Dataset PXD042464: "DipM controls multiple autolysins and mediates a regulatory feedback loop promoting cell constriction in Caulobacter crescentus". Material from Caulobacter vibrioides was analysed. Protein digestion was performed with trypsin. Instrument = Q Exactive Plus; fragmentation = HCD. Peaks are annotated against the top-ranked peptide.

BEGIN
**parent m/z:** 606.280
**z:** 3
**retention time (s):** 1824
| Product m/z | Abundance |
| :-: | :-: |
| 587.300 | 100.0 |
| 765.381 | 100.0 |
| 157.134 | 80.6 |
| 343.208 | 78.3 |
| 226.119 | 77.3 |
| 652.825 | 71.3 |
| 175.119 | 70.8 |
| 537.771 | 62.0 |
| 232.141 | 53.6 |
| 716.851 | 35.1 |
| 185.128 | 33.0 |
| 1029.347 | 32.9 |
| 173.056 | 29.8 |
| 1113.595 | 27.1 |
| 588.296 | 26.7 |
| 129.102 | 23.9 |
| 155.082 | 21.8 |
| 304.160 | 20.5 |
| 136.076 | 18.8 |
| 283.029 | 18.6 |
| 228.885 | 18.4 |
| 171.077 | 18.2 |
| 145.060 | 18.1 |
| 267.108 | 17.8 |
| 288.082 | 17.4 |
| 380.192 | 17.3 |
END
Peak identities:
175.119: y1
304.160: y2
537.771: y8(2+)
587.300: y9(2+)
652.825: y10(2+)
716.851: y11(2+)
765.381: y12(2+)
173.056: b2
288.082: b3
145.060: a2
226.119: internal PQ
Suggested sequence: DGDPQMVWTPTREER
Conf.: 99%
Close rivals: n/a
PTMs: none
Formula: C76H117N23O27S
Calculated mass: 1815.8210 Da
Cleavages seen: 8 of 14
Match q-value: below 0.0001
Protein match: Glycosyltransferase family 99 protein WbsX (CCNA_00669, A0A0H3C4C1)
Position in protein: 31-45
Species: Caulobacter vibrioides
Measured neutral mass: 1815.818 Da